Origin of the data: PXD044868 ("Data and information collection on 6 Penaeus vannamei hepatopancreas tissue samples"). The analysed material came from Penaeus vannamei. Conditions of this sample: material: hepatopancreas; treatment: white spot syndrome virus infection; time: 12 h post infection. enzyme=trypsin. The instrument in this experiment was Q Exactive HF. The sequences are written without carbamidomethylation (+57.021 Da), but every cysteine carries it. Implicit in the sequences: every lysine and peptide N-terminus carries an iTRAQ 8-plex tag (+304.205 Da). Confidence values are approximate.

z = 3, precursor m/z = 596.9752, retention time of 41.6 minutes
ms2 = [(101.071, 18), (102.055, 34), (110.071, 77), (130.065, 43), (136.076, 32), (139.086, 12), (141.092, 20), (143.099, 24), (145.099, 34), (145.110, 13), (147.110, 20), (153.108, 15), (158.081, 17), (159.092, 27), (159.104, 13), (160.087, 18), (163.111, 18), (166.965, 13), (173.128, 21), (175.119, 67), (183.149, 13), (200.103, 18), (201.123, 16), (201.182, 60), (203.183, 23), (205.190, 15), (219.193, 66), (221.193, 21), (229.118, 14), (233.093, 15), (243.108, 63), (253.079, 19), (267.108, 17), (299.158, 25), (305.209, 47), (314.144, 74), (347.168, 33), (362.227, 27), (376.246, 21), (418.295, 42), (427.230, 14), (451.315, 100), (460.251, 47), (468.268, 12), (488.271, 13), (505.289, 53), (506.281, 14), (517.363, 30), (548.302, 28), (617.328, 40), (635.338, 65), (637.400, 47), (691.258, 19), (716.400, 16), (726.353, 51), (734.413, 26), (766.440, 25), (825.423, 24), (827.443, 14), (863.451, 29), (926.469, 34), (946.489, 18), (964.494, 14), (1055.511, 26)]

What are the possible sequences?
{"GWSVETVEHLGDR": "99%"}

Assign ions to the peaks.
102.055 = imm. E; 110.071 = imm. H; 159.092 = imm. W; 175.119 = y1; 299.158 = y5++; 347.168 = y3; 460.251 = y4; 716.400 = b4-H2O; 726.353 = y6; 734.413 = b4; 825.423 = y7; 863.451 = b5; 926.469 = y8; 946.489 = b6-H2O; 964.494 = b6; 1055.511 = y9